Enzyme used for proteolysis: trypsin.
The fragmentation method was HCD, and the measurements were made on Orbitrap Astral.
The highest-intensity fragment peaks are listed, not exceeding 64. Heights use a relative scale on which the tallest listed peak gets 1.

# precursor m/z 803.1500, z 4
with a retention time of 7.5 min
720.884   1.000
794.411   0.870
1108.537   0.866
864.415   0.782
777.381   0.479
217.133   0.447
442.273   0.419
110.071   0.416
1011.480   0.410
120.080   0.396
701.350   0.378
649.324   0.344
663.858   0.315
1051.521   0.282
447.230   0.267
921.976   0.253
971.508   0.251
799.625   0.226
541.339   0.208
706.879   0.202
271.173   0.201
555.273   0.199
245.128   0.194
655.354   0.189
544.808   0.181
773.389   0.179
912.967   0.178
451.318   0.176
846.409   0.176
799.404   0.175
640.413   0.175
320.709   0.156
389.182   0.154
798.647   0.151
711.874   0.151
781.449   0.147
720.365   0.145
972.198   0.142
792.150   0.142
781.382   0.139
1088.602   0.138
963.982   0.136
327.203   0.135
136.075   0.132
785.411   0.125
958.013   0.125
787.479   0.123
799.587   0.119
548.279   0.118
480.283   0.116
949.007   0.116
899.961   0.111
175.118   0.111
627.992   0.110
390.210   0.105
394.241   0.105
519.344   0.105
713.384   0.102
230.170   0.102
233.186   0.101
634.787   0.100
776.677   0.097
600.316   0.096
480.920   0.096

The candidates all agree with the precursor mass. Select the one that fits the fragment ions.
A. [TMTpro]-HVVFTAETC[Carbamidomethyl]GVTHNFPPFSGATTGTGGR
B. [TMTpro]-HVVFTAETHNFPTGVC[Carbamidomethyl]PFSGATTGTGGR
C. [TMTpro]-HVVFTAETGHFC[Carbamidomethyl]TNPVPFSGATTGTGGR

Answer: B
The matched b and y ions number 22 for A, 29 for B and 22 for C.

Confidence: 99%
Annotation: 110.071 = imm. H, 120.080 = imm. F, 175.118 = y1+, 217.133 = internal FP-CO, 245.128 = internal FP, 271.173 = b2++, 320.709 = b3++, 389.182 = internal PFSG, 390.210 = y4+, 394.241 = b4++, 442.273 = b1+, 447.230 = y5+, 480.283 = b6++, 480.920 = b10+++, 541.339 = b2+, 544.808 = b7++, 548.279 = y6+, 634.787 = y13++, 640.413 = b3+, 649.324 = y7+, 663.858 = b9++, 701.350 = b16+++, 711.874 = b10-H2O++, 720.365 = y8+, 720.884 = b10++, 777.381 = y9+, 785.411 = b11-H2O++, 787.479 = b4+, 794.411 = b11++, 798.647 = precursor-H2O++++, 846.409 = y10-H2O+, 864.415 = y10+, 912.967 = b14-H2O++, 921.976 = b14++, 971.508 = b15++, 1011.480 = y11+, 1051.521 = b16++, 1088.602 = b7+, 1108.537 = y12+